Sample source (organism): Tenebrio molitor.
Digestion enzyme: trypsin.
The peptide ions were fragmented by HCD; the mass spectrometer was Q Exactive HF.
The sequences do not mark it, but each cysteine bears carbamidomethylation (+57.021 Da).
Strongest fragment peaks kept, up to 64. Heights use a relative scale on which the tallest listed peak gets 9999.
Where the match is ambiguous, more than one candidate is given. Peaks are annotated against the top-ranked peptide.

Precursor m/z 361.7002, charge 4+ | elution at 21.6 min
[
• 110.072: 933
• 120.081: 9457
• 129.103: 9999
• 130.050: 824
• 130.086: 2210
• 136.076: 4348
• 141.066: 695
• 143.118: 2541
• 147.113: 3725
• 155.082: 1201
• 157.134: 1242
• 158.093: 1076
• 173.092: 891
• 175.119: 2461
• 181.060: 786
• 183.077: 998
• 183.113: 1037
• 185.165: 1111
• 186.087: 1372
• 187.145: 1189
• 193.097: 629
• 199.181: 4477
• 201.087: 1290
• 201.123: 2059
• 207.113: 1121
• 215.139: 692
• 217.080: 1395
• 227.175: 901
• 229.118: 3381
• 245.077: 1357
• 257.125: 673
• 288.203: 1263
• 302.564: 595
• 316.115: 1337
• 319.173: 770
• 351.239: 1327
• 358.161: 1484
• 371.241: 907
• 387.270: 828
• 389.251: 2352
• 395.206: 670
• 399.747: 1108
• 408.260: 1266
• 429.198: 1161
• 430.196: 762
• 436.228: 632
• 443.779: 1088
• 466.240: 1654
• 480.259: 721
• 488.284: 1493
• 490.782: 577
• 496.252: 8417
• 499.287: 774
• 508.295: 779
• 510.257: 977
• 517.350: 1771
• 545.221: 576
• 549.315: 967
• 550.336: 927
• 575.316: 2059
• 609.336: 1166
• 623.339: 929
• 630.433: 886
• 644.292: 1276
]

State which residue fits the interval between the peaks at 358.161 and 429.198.
They sit 71.037 apart, and that matches alanine (A) (residue mass 71.037).

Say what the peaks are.
129.103	y1-18
147.113	y1
229.118	b2
389.251	y4
130.086	y1-17
201.123	a2
517.350	y5
358.161	b3
316.115	int DEA
351.239	y7^2
408.260	y8^2
429.198	b4
399.747	y8-17^2
443.779	y9^2
371.241	y4-18
630.433	y6
508.295	y10^2
499.287	y10-18^2
257.125	int ANA

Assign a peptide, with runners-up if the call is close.
- LDEAEANALKGGKK | very high

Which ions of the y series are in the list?
y1, y4, y5, y6, y7, y8, y9 and y10.

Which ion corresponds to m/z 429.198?
The ion b4 accounts for m/z 429.198: the first 4 residues (LDEA), charge 1+.

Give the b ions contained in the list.
b2, b3 and b4.

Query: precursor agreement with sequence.
The calculated m/z comes out at 361.7005, for an error of -0.8 ppm.